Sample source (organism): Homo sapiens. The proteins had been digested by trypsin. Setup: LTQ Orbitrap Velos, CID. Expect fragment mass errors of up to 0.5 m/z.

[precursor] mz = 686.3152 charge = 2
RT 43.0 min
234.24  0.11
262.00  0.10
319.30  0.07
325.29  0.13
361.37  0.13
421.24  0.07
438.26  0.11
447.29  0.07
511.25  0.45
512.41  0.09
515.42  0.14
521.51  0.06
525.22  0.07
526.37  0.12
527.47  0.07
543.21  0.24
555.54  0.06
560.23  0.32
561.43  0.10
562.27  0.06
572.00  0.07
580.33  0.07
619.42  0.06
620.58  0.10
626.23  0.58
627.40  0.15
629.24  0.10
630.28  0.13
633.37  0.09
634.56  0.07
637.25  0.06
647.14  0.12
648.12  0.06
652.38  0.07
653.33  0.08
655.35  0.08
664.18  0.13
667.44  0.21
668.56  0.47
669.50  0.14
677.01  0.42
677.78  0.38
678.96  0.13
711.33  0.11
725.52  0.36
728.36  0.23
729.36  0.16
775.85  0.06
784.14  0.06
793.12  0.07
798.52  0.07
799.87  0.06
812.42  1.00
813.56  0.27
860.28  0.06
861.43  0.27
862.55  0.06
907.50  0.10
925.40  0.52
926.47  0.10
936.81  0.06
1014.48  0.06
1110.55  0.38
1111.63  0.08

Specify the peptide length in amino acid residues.
13 residues long.

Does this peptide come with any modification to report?
No modification to report.

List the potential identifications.
NFGQLSVDPNGHS
ID confidence: 99%

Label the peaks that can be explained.
511.25 -> y5, 626.23 -> y6, 725.52 -> y7, 812.42 -> y8, 925.40 -> y9, 1110.55 -> y11, 262.00 -> b2, 319.30 -> b3, 447.29 -> b4, 560.23 -> b5, 647.14 -> b6, 861.43 -> b8, 907.50 -> y9-H2O, 543.21 -> b5-NH3, 630.28 -> b6-NH3, 728.36 -> b7-H2O, 234.24 -> a2, 619.42 -> a6, 629.24 -> b6-H2O or y12^2, 677.01 -> parent-H2O^2, 512.41 -> y5 isotope, 561.43 -> b5 isotope, 627.40 -> y6 isotope, 648.12 -> b6 isotope, 813.56 -> y8 isotope, 862.55 -> b8 isotope, 926.47 -> y9 isotope